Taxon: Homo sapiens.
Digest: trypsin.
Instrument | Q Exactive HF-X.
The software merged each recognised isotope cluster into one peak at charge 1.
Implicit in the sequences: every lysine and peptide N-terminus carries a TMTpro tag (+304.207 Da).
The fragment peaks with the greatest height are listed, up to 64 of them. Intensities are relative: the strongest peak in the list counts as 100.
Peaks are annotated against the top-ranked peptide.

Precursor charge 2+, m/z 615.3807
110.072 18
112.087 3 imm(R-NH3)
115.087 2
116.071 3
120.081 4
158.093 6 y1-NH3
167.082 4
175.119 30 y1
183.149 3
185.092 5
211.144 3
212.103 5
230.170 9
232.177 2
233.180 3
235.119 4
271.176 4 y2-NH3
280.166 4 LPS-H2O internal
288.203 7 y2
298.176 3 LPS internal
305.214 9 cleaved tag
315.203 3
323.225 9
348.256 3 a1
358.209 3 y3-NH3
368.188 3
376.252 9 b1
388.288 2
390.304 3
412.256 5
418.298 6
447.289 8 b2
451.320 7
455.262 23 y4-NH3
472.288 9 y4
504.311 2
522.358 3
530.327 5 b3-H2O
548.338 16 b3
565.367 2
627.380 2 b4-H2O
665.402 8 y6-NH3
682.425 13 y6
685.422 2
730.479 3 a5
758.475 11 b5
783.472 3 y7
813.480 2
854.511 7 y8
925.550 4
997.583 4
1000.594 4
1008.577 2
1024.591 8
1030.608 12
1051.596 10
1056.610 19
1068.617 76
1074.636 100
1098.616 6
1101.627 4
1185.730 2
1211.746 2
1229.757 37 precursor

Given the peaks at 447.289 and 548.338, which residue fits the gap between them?
Spacing 101.049 -> threonine (T), residue mass 101.048.

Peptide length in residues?
9 residues long.

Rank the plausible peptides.
AATPLPSLR
Confidence: secure, 99%

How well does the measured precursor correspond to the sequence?
By calculation the m/z is 615.3805, which means an error of +0.4 ppm.

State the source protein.
TSC22 domain family protein 4 (TSC22D4, Q9Y3Q8), residues 209 to 217.

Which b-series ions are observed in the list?
b1, b2, b3 and b5.

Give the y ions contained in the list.
y1, y2, y4, y6, y7 and y8.